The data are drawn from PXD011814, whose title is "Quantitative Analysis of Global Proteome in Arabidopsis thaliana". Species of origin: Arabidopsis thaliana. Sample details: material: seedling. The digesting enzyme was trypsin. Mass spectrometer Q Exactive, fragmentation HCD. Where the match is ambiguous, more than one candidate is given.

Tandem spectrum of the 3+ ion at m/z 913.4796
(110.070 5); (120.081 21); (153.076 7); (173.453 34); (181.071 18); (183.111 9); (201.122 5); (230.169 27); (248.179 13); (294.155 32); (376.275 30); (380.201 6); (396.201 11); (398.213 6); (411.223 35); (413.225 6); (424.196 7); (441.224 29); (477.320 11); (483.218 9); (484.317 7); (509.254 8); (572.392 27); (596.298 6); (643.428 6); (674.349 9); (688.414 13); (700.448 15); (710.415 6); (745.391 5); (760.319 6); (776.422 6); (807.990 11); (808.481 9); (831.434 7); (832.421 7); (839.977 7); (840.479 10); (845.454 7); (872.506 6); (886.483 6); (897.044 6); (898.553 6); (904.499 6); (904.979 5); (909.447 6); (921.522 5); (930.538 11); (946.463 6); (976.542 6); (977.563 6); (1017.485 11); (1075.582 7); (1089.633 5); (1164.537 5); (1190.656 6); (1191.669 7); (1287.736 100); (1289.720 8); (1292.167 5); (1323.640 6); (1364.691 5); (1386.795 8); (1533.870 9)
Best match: (+229.16)-SVEEASNAM(+15.99)SLDGIIFEGAPVK(+229.16) (99%)
Modified residues: a TMT 6/10/11-plex tag on the N-terminus, oxidation on M9 and a TMT 6/10/11-plex tag on K22
Formula: C114[13C]8H198N26[15N]2O40S
Theoretical neutral mass: 2737.4250 Da
Precursor mass error: -2.9 ppm
Explained intensity: 24%
Bonds covered: 12 of 21
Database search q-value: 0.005
Measured neutral mass: 2737.417 Da
Assigned peaks: 120.081 [Imm-F]; 230.169 [cleaved tag]; 376.275 [y1]; 572.392 [y3]; 643.428 [y4]; 674.349 [b4]; 700.448 [y5]; 745.391 [b5]; 832.421 [b6]; 946.463 [b7]; 976.542 [y7]; 1017.485 [b8]; 1089.633 [y8]; 1164.537 [b9]